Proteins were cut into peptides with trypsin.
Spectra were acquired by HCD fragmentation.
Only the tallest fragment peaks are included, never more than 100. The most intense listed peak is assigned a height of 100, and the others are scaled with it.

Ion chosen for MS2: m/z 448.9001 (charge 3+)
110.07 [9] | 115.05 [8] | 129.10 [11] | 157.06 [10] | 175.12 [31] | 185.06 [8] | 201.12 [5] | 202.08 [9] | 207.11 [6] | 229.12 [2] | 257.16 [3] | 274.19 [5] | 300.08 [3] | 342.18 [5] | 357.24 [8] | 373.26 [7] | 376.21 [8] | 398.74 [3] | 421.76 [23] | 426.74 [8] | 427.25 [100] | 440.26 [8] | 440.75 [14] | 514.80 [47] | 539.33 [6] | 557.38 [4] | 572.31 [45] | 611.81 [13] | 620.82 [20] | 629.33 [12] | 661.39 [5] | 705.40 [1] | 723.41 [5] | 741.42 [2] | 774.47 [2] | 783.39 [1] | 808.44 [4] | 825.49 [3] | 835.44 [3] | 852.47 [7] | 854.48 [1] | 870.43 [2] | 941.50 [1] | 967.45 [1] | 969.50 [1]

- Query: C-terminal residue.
  Arginine, symbol R.

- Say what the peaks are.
  y1 175.12, y2 274.19, y3 373.26, y5 557.38, y6^2 357.24, y7^2 421.76, y9^2 514.80, y10^2 572.31, y11^2 629.33, b2 202.08, y2-17 257.16, y7-17 825.49, y11-17^2 620.82, b2-17 185.06, b3-17 300.08

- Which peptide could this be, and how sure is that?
  SNDGEERLAVVR (secure)

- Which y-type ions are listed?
  y1, y2, y3, y5, y6, y7, y9, y10 and y11.

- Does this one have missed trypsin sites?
  Missed cleavage count: 1; located after R7.